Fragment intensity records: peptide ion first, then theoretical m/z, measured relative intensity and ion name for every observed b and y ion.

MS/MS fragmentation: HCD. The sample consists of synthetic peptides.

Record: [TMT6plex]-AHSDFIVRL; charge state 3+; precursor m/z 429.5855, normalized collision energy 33
```text
[132.102]=1.0 [y1]
[219.637]=65.0 [b2++]
[250.681]=1.0 [y4++]
[263.153]=22.0 [b3++]
[288.203]=7.0 [y2]
[301.207]=44.0 [b1]
[320.666]=100.0 [b4++]
[324.216]=2.0 [y5++]
[387.271]=74.0 [y3]
[394.200]=13.0 [b5++]
[438.266]=45.0 [b2]
[450.742]=2.0 [b6++]
[493.775]=2.0 [y8++]
[500.355]=49.0 [y4]
[525.298]=3.0 [b3]
[640.325]=20.0 [b4]
[647.424]=47.0 [y5]
[762.451]=19.0 [y6]
[787.394]=5.0 [b5]
[849.483]=11.0 [y7]
```

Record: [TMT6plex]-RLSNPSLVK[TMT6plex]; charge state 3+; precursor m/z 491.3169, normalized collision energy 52
```text
[193.639]=30.0 [b1++]
[250.181]=3.0 [b2++]
[293.697]=9.0 [b3++]
[350.719]=29.0 [b4++]
[376.276]=100.0 [y1]
[386.271]=22.0 [b1]
[399.245]=22.0 [b5++]
[442.761]=14.0 [b6++]
[475.344]=49.0 [y2]
[499.355]=3.0 [b2]
[586.387]=12.0 [b3]
[588.428]=13.0 [y3]
[675.460]=11.0 [y4]
[700.430]=32.0 [b4]
[772.513]=4.0 [y5]
[797.483]=2.0 [b5]
[884.515]=5.0 [b6]
```

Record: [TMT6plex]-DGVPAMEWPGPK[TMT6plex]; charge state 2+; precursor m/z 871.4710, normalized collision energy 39
```text
[345.197]=20.0 [b1]
[376.276]=6.0 [y1]
[402.219]=45.0 [b2]
[501.287]=60.0 [b3]
[530.350]=16.0 [y3]
[598.340]=3.0 [b4]
[627.403]=100.0 [y4]
[669.377]=14.0 [b5]
[800.417]=10.0 [b6]
[813.482]=12.0 [y5]
[929.460]=22.0 [b7]
[942.525]=2.0 [y6]
[1073.565]=2.0 [y7]
[1115.539]=7.0 [b8]
[1144.602]=1.0 [y8]
[1241.655]=10.0 [y9]
[1269.614]=1.0 [b10]
```

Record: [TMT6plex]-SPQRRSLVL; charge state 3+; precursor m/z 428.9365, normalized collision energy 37
```text
[132.102]=90.9 [y1]
[231.170]=31.8 [y2]
[317.202]=100.0 [b1]
[349.711]=18.2 [b4++]
[414.255]=4.5 [b2]
[427.762]=13.6 [b5++]
[431.286]=31.8 [y4]
[436.277]=9.1 [y7++]
[471.278]=9.1 [b6++]
[484.804]=36.4 [y8++]
[527.820]=22.7 [b7++]
[587.388]=9.1 [y5]
[698.415]=9.1 [b4]
[854.516]=9.1 [b5]
```

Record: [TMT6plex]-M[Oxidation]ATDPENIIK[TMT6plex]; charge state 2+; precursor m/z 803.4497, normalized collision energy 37
```text
[376.276]=58.0 [y1]
[377.206]=10.0 [b1]
[448.243]=4.0 [b2]
[471.795]=1.0 [y6++]
[489.360]=33.0 [y2]
[549.290]=3.0 [b3]
[602.444]=11.0 [y3]
[664.317]=21.0 [b4]
[716.487]=17.0 [y4]
[845.529]=4.0 [y5]
[890.413]=3.0 [b6]
[942.582]=100.0 [y6]
[1004.456]=5.0 [b7]
[1057.609]=11.0 [y7]
[1117.540]=2.0 [b8]
[1158.657]=6.0 [y8]
[1229.694]=8.0 [y9]
```

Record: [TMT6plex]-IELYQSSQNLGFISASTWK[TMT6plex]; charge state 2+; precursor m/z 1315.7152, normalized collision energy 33
```text
[343.254]=44.4 [b1]
[376.276]=100.0 [y1]
[472.297]=94.4 [b2]
[562.355]=61.1 [y2]
[585.381]=77.8 [b3]
[663.403]=44.4 [y3]
[748.444]=66.7 [b4]
[750.435]=61.1 [y4]
[821.472]=38.9 [y5]
[876.503]=72.2 [b5]
[908.504]=94.4 [y6]
[963.535]=33.3 [b6]
[1021.588]=33.3 [y7]
[1050.567]=22.2 [b7]
[1168.656]=16.7 [y8]
[1178.625]=16.7 [b8]
[1225.678]=44.4 [y9]
[1292.668]=27.8 [b9]
[1338.762]=16.7 [y10]
[1405.752]=22.2 [b10]
[1452.805]=11.1 [y11]
[1722.926]=5.6 [b13]
[1754.927]=11.1 [y14]
```

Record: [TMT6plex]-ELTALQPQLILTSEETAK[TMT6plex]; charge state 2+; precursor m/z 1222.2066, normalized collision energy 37
```text
[359.213]=36.0 [b1]
[376.276]=36.0 [y1]
[447.313]=16.0 [y2]
[472.297]=33.0 [b2]
[548.361]=21.0 [y3]
[573.345]=54.0 [b3]
[644.382]=84.0 [b4]
[677.403]=18.0 [y4]
[757.466]=80.0 [b5]
[806.446]=9.0 [y5]
[885.524]=100.0 [b6]
[893.478]=22.0 [y6]
[994.525]=24.0 [y7]
[1107.609]=26.0 [y8]
[1110.636]=7.0 [b8]
[1220.694]=13.0 [y9]
[1333.778]=7.0 [y10]
[1558.889]=22.0 [y12]
```

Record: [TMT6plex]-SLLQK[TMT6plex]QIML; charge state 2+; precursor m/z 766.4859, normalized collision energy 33
```text
[263.142]=2.0 [y2]
[317.202]=11.0 [b1]
[430.286]=14.0 [b2]
[514.847]=13.0 [b5++]
[543.370]=13.0 [b3]
[578.876]=68.0 [b6++]
[635.418]=100.0 [b7++]
[671.429]=9.0 [b4]
[700.939]=75.0 [b8++]
[861.543]=8.0 [y5]
[989.602]=10.0 [y6]
[1028.687]=2.0 [b5]
[1102.686]=8.0 [y7]
[1156.745]=2.0 [b6]
[1215.770]=6.0 [y8]
[1269.829]=1.0 [b7]
```

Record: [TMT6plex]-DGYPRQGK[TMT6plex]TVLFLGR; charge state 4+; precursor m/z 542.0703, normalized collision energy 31
```text
[175.119]=20.0 [y1]
[232.140]=4.0 [y2]
[345.197]=22.0 [b1]
[402.219]=11.0 [b2]
[409.722]=18.0 [b5++]
[454.263]=2.0 [b8+++]
[473.751]=2.0 [b6++]
[487.945]=7.0 [b9+++]
[492.293]=11.0 [y4]
[520.968]=11.0 [b10+++]
[534.333]=8.0 [y12+++]
[558.663]=28.0 [b11+++]
[565.282]=40.0 [b3]
[581.879]=2.0 [y8++]
[605.377]=18.0 [y5]
[607.686]=100.0 [b12+++]
[610.390]=16.0 [y9++]
[645.380]=18.0 [b13+++]
[664.387]=36.0 [b14+++]
[674.419]=24.0 [y10++]
[704.445]=5.0 [y6]
[805.493]=4.0 [y7]
[911.038]=2.0 [y14++]
```

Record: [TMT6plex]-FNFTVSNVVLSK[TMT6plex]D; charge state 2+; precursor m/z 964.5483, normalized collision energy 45
```text
[377.239]=74.0 [b1]
[491.282]=100.0 [b2]
[578.335]=28.0 [y3]
[638.350]=52.0 [b3]
[691.419]=24.0 [y4]
[739.398]=59.0 [b4]
[790.487]=10.0 [y5]
[838.466]=22.0 [b5]
[925.498]=20.0 [b6]
[1039.541]=28.0 [b7]
[1090.631]=3.0 [y8]
[1138.609]=11.0 [b8]
```

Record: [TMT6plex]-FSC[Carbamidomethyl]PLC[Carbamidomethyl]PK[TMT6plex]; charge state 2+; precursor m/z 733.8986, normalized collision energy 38
```text
[376.276]=19.0 [y1]
[377.239]=33.0 [b1]
[422.252]=1.0 [y5++]
[464.271]=24.0 [b2]
[473.328]=100.0 [y2]
[624.301]=33.0 [b3]
[633.359]=25.0 [y3]
[721.354]=4.0 [b4]
[746.443]=3.0 [y4]
[834.438]=12.0 [b5]
[843.496]=22.0 [y5]
[994.469]=11.0 [b6]
[1003.527]=3.0 [y6]
[1090.559]=5.0 [y7]
```

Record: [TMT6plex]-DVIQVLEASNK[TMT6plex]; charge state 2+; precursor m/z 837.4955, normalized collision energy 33
```text
[345.197]=76.0 [b1]
[376.276]=32.0 [y1]
[444.266]=83.0 [b2]
[490.319]=24.0 [y2]
[557.350]=71.0 [b3]
[559.324]=2.0 [y8++]
[577.351]=37.0 [y3]
[648.388]=50.0 [y4]
[685.408]=100.0 [b4]
[777.430]=43.0 [y5]
[784.477]=66.0 [b5]
[890.514]=65.0 [y6]
[897.561]=32.0 [b6]
[989.583]=35.0 [y7]
[1026.603]=29.0 [b7]
[1097.640]=16.0 [b8]
[1117.641]=34.0 [y8]
[1184.672]=8.0 [b9]
[1230.725]=21.0 [y9]
[1298.715]=3.0 [b10]
[1329.794]=9.0 [y10]
```

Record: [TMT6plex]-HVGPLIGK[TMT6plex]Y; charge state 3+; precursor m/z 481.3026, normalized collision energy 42
```text
[182.081]=2.0 [y1]
[184.118]=3.0 [b1++]
[233.652]=4.0 [b2++]
[262.163]=22.0 [b3++]
[310.690]=8.0 [b4++]
[367.229]=76.0 [b1]
[466.298]=20.0 [b2]
[523.319]=100.0 [b3]
[539.339]=9.0 [y2]
[596.361]=60.0 [y3]
[620.372]=2.0 [b4]
[709.445]=21.0 [y4]
[733.456]=6.0 [b5]
[822.529]=4.0 [y5]
```

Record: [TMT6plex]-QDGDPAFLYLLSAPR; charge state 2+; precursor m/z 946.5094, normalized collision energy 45
```text
[175.119]=25.0 [y1]
[272.172]=27.0 [y2]
[343.209]=10.0 [y3]
[358.229]=23.0 [b1]
[430.241]=14.0 [y4]
[473.256]=39.0 [b2]
[530.277]=10.0 [b3]
[543.325]=7.0 [y5]
[645.304]=100.0 [b4]
[656.409]=5.0 [y6]
[742.357]=6.0 [b5]
[813.394]=52.0 [b6]
[819.472]=4.0 [y7]
[960.462]=28.0 [b7]
[1073.547]=9.0 [b8]
[1079.625]=2.0 [y9]
[1150.662]=1.0 [y10]
[1236.610]=2.0 [b9]
[1247.715]=24.0 [y11]
[1419.763]=1.0 [y13]
```